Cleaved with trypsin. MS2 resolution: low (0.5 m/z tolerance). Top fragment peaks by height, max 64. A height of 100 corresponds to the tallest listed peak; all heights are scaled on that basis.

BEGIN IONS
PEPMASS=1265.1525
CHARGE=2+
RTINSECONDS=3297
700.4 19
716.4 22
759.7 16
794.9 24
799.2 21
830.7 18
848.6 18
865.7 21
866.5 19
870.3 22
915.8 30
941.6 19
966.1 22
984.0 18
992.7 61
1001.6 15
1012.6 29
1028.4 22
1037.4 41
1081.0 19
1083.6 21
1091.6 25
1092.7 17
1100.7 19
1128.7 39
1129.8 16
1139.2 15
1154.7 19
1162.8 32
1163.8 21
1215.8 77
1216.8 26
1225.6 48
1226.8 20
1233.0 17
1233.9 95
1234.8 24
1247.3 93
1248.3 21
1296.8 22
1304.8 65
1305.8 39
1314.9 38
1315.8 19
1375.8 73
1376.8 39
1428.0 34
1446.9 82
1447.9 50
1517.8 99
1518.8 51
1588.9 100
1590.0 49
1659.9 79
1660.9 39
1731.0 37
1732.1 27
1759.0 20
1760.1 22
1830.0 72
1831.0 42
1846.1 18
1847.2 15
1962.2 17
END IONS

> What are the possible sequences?
HLLPTSGAAATAAAAAAAAAAVTAASTSY
Probability: 0.99

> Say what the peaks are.
y7 (700.4) | y10 (941.6) | y11 (1012.6) | y12 (1083.6) | y13 (1154.7) | y14 (1225.6) | y15 (1296.8) | b9 (848.6) | b12 (1091.6) | b13 (1162.8) | b14 (1233.9) | b15 (1304.8) | b16 (1375.8) | b17 (1446.9) | b18 (1517.8) | b18(2+) (759.7) | b19 (1588.9) | b20 (1659.9) | b21 (1731.0) | b22 (1830.0) | b22(2+) (915.8) | b23(2+) (966.1) | b24(2+) (1001.6) | b25(2+) (1037.4) | b12 iso1 (1092.7) | b13 iso1 (1163.8) | b14 iso1 (1234.8) | b15 iso1 (1305.8) | b16 iso1 (1376.8) | b17 iso1 (1447.9) | b18 iso1 (1518.8) | b19 iso1 (1590.0) | b20 iso1 (1660.9) | b21 iso1 (1732.1) | b22 iso1 (1831.0)